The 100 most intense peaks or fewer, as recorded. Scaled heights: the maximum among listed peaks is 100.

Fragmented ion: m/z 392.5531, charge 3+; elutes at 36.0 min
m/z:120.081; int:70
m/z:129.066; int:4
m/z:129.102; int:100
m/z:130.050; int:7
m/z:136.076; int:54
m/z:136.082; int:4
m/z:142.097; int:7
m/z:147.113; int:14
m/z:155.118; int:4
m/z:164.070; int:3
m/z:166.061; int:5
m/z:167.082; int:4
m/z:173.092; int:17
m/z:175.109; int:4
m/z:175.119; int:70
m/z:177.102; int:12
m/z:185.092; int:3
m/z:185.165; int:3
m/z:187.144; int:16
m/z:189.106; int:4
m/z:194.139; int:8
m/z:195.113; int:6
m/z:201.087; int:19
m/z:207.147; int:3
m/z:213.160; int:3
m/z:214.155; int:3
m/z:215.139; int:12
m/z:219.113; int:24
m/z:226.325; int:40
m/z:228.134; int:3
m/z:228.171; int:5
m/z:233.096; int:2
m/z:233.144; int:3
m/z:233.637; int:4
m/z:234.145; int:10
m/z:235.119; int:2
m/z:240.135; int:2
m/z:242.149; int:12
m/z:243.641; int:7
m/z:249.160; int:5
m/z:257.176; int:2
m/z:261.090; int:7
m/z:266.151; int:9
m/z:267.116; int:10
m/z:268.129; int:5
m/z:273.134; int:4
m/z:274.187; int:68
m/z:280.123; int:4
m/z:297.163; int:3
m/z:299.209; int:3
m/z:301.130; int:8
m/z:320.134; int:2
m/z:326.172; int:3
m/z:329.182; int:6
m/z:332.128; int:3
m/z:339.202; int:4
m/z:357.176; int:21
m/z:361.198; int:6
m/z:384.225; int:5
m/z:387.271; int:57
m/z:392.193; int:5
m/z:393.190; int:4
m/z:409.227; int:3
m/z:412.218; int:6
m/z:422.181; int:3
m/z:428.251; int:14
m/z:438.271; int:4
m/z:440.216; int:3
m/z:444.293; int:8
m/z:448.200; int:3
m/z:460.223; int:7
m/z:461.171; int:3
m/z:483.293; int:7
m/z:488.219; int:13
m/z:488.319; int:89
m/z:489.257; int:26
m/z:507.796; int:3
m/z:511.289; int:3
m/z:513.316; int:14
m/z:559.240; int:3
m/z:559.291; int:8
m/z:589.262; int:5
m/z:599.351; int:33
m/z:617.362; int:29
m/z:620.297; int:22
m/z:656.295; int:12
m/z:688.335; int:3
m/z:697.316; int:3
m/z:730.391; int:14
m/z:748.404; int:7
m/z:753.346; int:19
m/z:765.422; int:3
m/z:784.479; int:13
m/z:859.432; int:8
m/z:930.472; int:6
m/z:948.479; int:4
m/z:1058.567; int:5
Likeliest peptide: VKAEMETLVR
Confidence: 99%
PTMs: none | Molecular formula: C50H90N14O16S | Precursor error: -0.4 ppm | Bond coverage: 8 of 9
Assignments: 175.119 [y1], 194.139 [y3(2+)], 228.171 [b2], 274.187 [y2], 299.209 [b3], 329.182 [internal KAE], 332.128 [internal AEM], 387.271 [y3], 428.251 [b4], 460.223 [internal KAEM], 461.171 [internal AEME], 488.319 [y4], 559.291 [b5], 599.351 [y5-H2O], 617.362 [y5], 688.335 [b6], 730.391 [y6-H2O], 748.404 [y6], 859.432 [y7-H2O], 930.472 [y8-H2O], 948.479 [y8], 1058.567 [y9-H2O]

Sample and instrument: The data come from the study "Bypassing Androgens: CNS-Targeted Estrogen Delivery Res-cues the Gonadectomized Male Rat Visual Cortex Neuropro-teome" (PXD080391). Taxon: Rattus norvegicus. Conditions of this sample: strain: Brown Norway; material: visual cortex. Digestion of the proteins employed trypsin. Instrument for these spectra: Orbitrap Exploris 480.